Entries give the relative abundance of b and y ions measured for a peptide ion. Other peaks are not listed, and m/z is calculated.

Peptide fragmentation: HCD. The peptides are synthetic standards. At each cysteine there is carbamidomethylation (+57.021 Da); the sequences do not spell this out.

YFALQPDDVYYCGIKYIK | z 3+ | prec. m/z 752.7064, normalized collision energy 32
147.113(19) <y1>
260.197(13) <y2>
311.139(96) <b2>
382.176(82) <b3>
423.260(14) <y3>
495.260(10) <b4>
522.781(4) <y8^2>
551.355(13) <y4>
604.313(5) <y9^2>
623.319(9) <b5>
653.847(4) <y10^2>
664.439(2) <y5>
711.360(8) <y11^2>
721.461(14) <y6>
768.874(4) <y12^2>
817.400(100) <y13^2>
881.491(20) <y7>
937.971(5) <y15^2>
973.490(12) <y16^2>
1044.555(30) <y8>
1049.494(1) <b9>
1207.618(31) <y9>
1306.686(6) <y10>
1375.620(2) <b11>
1421.713(5) <y11>
1633.793(17) <y13>

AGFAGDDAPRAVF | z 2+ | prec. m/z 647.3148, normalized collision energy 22
129.066(1) <b2>
166.086(13) <y1>
265.155(7) <y2>
276.134(69) <b3>
336.192(1) <y3>
347.171(50) <b4>
404.193(14) <b5>
445.722(1) <y8^2>
474.233(1) <y9^2>
479.723(2) <b10^2>
492.293(3) <y4>
509.751(12) <y10^2>
515.241(56) <b11^2>
519.220(16) <b6>
564.775(100) <b12^2>
583.285(37) <y11^2>
589.346(61) <y5>
611.796(6) <y12^2>
634.247(14) <b7>
660.383(25) <y6>
705.284(18) <b8>
775.410(23) <y7>
802.337(1) <b9>
890.437(20) <y8>
947.458(81) <y9>
958.438(3) <b10>
1018.495(34) <y10>
1029.475(9) <b11>
1128.543(5) <b12>
1165.564(1) <y11>
1222.585(1) <y12>

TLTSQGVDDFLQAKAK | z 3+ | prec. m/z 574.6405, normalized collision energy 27
147.113(4) <y1>
215.139(22) <b2>
218.150(3) <y2>
273.174(1) <y5^2>
316.187(3) <b3>
329.716(1) <y6^2>
346.245(2) <y3>
403.219(1) <b4>
403.250(2) <y7^2>
417.282(4) <y4>
460.764(1) <y8^2>
518.277(2) <y9^2>
545.341(7) <y5>
567.811(1) <y10^2>
588.299(1) <b6>
596.322(12) <y11^2>
658.425(4) <y6>
660.351(9) <y12^2>
687.367(1) <b7>
703.867(23) <y13^2>
752.886(1) <b14^2>
754.391(100) <y14^2>
788.404(1) <b15^2>
805.493(3) <y7>
810.933(3) <y15^2>
917.421(1) <b9>
920.520(3) <y8>
1035.547(7) <y9>
1064.490(1) <b10>
1134.615(1) <y10>
1191.637(5) <y11>
1319.695(1) <y12>

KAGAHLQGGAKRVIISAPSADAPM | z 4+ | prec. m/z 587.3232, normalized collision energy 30
150.058(1) <y1>
200.139(1) <b2>
247.111(100) <y2>
289.674(1) <b6^2>
318.148(4) <y3>
328.198(1) <b4>
353.703(1) <b7^2>
382.214(1) <b8^2>
410.725(1) <b9^2>
433.175(1) <y4>
446.243(1) <b10^2>
465.257(1) <b5>
500.976(1) <b15^3>
510.291(1) <b11^2>
529.986(1) <b16^3>
553.665(8) <b17^3>
578.341(1) <b6>
586.016(5) <b18^3>
588.341(2) <b12^2>
615.027(9) <b19^3>
637.876(1) <b13^2>
638.706(3) <b20^3>
677.048(46) <b21^3>
694.418(3) <b14^2>
700.727(9) <b22^3>
706.399(1) <b7>
750.960(5) <b15^2>
794.476(3) <b16^2>
829.994(29) <b17^2>
878.521(1) <b18^2>
891.480(1) <b10>
922.037(2) <b19^2>
957.555(1) <b20^2>
1015.069(9) <b21^2>

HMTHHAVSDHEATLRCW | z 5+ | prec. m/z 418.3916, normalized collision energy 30
205.097(11) <y1>
254.110(5) <b4^2>
269.107(54) <b2>
301.141(4) <b8^3>
322.640(59) <b5^2>
358.158(58) <b6^2>
365.128(10) <y2>
370.154(28) <b3>
385.170(53) <b10^3>
407.693(20) <b7^2>
428.184(53) <b11^3>
451.208(8) <b8^2>
451.863(19) <b12^3>
485.546(4) <b13^3>
507.213(63) <b4>
508.722(100) <b9^2>
521.229(46) <y3>
523.241(4) <b14^3>
527.912(2) <y13^3>
536.753(2) <y8^2>
577.251(18) <b10^2>
634.313(13) <y4>
637.783(2) <y10^2>
641.773(2) <b11^2>
644.272(5) <b5>
715.309(2) <b6>
735.361(3) <y5>
806.398(9) <y6>
814.378(3) <b7>
1016.437(7) <b9>

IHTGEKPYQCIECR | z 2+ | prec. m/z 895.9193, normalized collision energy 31
175.119(10) <y1>
251.150(61) <b2>
335.150(16) <y2>
352.198(21) <b3>
538.262(17) <b5>
666.357(21) <b6>
770.848(56) <y12^2>
839.377(51) <y13^2>
1125.482(100) <y8>
1253.577(27) <y9>
1439.641(28) <y11>
1540.688(43) <y12>

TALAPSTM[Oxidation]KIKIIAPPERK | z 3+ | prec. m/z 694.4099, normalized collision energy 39
147.113(8) <y1>
173.092(100) <b2>
286.176(59) <b3>
303.214(10) <y2>
313.685(8) <y5^2>
357.213(4) <b4>
529.309(14) <y4>
626.362(70) <y5>
697.399(40) <y6>
720.442(1) <y12^2>
810.483(45) <y7>
814.482(2) <y14^2>
863.008(11) <y15^2>
898.527(4) <y16^2>
923.567(44) <y8>
1051.662(38) <y9>
1164.746(20) <y10>
1292.841(6) <y11>

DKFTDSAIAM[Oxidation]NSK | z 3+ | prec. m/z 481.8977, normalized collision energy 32
147.113(11) <y1>
234.145(9) <y2>
244.129(5) <b2>
283.634(5) <y5^2>
340.176(7) <y6^2>
347.656(3) <b6^2>
348.188(14) <y3>
391.198(5) <b3>
475.235(4) <b9^2>
492.245(6) <b4>
495.223(23) <y4>
566.260(100) <y5>
607.272(14) <b5>
679.344(33) <y6>
694.304(13) <b6>
750.381(6) <y7>
765.341(28) <b7>
878.425(1) <b8>

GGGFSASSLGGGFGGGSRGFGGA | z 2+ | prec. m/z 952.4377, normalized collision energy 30
172.072(3) <b3>
319.140(5) <b4>
406.172(10) <b5>
477.209(9) <b6>
485.230(2) <y11^2>
564.241(4) <b7>
651.321(4) <y7>
708.342(8) <y8>
749.855(1) <y18^2>
764.357(3) <b9>
765.364(13) <y9>
793.371(3) <y19^2>
822.385(33) <y10>
866.906(4) <y20^2>
895.416(4) <y21^2>
969.454(12) <y11>
1026.475(18) <y12>
1083.497(34) <y13>
1140.518(100) <y14>
1253.602(35) <y15>
1340.634(37) <y16>
1427.666(52) <y17>
1498.703(16) <y18>
1585.735(10) <y19>

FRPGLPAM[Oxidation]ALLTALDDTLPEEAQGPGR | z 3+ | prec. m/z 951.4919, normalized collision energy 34
175.119(4) <y1>
201.118(1) <b3^2>
286.171(2) <b5^2>
304.177(7) <b2>
329.193(4) <y3>
386.215(13) <y4>
443.734(7) <b8^2>
470.728(14) <y9^2>
479.252(14) <b9^2>
514.273(6) <y5>
527.270(2) <y10^2>
535.794(12) <b10^2>
571.335(10) <b5>
585.310(11) <y6>
592.336(6) <b11^2>
642.860(8) <b12^2>
678.379(6) <b13^2>
714.353(11) <y7>
734.921(3) <b14^2>
739.425(3) <b7>
792.434(2) <b15^2>
843.396(6) <y8>
849.948(1) <b16^2>
886.460(2) <b8>
900.472(2) <b17^2>
940.448(100) <y9>
957.497(10) <b9>
1053.532(9) <y10>
1070.582(9) <b10>
1154.580(9) <y11>
1183.666(7) <b11>
1269.607(7) <y12>
1284.713(3) <b12>
1355.750(4) <b13>
1384.634(12) <y13>
1468.834(1) <b14>
1497.718(5) <y14>
1568.755(3) <y15>
1669.803(2) <y16>